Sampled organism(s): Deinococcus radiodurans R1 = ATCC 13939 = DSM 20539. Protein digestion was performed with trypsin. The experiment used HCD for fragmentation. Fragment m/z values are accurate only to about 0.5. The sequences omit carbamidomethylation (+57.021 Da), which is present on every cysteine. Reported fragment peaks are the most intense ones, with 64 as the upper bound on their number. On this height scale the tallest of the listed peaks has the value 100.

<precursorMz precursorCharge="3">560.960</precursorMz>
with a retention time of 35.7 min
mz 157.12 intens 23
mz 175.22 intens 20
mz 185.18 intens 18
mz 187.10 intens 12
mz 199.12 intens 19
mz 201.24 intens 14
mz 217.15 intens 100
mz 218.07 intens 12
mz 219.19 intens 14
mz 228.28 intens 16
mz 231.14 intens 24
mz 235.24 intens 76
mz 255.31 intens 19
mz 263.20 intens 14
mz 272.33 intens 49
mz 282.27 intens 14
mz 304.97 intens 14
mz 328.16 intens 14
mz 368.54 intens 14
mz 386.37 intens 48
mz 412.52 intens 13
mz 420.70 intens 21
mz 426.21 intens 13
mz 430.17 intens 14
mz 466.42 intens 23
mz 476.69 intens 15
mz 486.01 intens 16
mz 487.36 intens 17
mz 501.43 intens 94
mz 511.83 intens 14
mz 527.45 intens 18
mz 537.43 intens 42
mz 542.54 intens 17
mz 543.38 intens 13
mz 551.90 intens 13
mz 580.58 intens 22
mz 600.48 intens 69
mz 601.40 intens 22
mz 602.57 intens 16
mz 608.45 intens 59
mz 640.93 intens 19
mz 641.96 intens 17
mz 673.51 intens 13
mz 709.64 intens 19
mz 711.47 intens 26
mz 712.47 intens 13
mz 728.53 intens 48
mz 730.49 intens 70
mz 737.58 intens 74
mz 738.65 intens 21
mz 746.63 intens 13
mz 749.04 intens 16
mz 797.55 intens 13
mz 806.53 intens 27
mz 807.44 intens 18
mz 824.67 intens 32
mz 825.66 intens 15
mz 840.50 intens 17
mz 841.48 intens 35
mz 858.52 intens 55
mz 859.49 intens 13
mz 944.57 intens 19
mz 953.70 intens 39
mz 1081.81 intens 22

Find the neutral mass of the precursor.
1679.858 Da [(m/z − 1.00728) × 3].

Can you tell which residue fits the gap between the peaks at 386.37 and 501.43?
Measured gap 115.06 versus residue mass 115.03: a match to aspartate (D).

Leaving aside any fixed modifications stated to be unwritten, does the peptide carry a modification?
The answer is no.

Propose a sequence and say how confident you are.
1. RPIVAAESEQVDNPR, probability 99%

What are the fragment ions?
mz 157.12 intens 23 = ?
mz 175.22 intens 20 = y1
mz 185.18 intens 18 = ?
mz 187.10 intens 12 = ?
mz 199.12 intens 19 = ?
mz 201.24 intens 14 = ?
mz 217.15 intens 100 = ?
mz 218.07 intens 12 = ?
mz 219.19 intens 14 = ?
mz 228.28 intens 16 = ?
mz 231.14 intens 24 = ?
mz 235.24 intens 76 = ?
mz 255.31 intens 19 = y2-NH3
mz 263.20 intens 14 = ?
mz 272.33 intens 49 = y2
mz 282.27 intens 14 = ?
mz 304.97 intens 14 = b6++
mz 328.16 intens 14 = ?
mz 368.54 intens 14 = ?
mz 386.37 intens 48 = y3
mz 412.52 intens 13 = ?
mz 420.70 intens 21 = ?
mz 426.21 intens 13 = ?
mz 430.17 intens 14 = ?
mz 466.42 intens 23 = b4
mz 476.69 intens 15 = ?
mz 486.01 intens 16 = ?
mz 487.36 intens 17 = ?
mz 501.43 intens 94 = y4
mz 511.83 intens 14 = ?
mz 527.45 intens 18 = ?
mz 537.43 intens 42 = y9++ or b5
mz 542.54 intens 17 = ?
mz 543.38 intens 13 = ?
mz 551.90 intens 13 = ?
mz 580.58 intens 22 = a6
mz 600.48 intens 69 = y5
mz 601.40 intens 22 = y5 iso1
mz 602.57 intens 16 = ?
mz 608.45 intens 59 = y11++ or b6
mz 640.93 intens 19 = ?
mz 641.96 intens 17 = ?
mz 673.51 intens 13 = ?
mz 709.64 intens 19 = ?
mz 711.47 intens 26 = y6-NH3
mz 712.47 intens 13 = y6-NH3 iso1
mz 728.53 intens 48 = y6
mz 730.49 intens 70 = ?
mz 737.58 intens 74 = b7
mz 738.65 intens 21 = b7 iso1
mz 746.63 intens 13 = ?
mz 749.04 intens 16 = ?
mz 797.55 intens 13 = ?
mz 806.53 intens 27 = ?
mz 807.44 intens 18 = ?
mz 824.67 intens 32 = b8
mz 825.66 intens 15 = b8 iso1
mz 840.50 intens 17 = y7-NH3
mz 841.48 intens 35 = ?
mz 858.52 intens 55 = ?
mz 859.49 intens 13 = ?
mz 944.57 intens 19 = y8
mz 953.70 intens 39 = b9
mz 1081.81 intens 22 = b10